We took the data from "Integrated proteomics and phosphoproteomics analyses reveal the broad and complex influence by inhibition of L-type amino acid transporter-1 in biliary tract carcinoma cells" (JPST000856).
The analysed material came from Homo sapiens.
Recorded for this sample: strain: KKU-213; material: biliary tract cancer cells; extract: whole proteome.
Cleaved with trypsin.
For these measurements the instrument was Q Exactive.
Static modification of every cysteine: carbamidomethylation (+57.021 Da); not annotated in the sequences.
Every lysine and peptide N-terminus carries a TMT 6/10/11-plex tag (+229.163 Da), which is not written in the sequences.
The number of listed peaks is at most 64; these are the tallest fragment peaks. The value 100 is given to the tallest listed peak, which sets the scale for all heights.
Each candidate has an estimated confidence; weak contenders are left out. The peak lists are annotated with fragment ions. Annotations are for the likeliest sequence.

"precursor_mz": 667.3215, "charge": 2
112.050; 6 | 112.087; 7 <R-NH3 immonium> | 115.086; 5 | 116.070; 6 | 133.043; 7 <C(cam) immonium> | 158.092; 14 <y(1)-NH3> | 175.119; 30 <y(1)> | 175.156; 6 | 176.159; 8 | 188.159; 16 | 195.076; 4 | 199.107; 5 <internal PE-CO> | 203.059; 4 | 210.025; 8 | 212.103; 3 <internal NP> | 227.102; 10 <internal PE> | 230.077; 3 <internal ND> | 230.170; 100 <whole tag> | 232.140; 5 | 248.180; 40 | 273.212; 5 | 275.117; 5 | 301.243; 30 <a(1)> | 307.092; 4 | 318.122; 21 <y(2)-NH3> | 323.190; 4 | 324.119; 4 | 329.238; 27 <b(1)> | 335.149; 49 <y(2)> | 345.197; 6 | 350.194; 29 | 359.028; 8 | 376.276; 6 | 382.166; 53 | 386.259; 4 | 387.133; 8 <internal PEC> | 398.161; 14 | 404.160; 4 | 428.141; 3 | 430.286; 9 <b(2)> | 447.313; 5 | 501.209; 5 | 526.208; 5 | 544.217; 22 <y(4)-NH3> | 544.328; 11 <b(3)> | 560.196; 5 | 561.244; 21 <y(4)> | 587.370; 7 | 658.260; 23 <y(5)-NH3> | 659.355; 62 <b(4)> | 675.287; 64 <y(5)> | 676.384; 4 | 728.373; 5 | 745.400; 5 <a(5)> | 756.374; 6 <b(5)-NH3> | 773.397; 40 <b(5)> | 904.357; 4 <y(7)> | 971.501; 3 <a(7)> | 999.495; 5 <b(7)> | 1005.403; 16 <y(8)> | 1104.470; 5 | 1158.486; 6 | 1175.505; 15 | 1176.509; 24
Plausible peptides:
- VTNDNPECR, probability 99%
Formula: C50[13C]4H89N16[15N]O20S
Theoretical neutral mass: 1332.6295 Da
Error: -0.8 ppm
Intensity explained: 64%
Bonds covered: 7 of 8
From protein: CCN family member 1 (CCN1, O00622)
Position in protein: 251-259
Organism: Homo sapiens
Order not shown by the fragments: P6-E7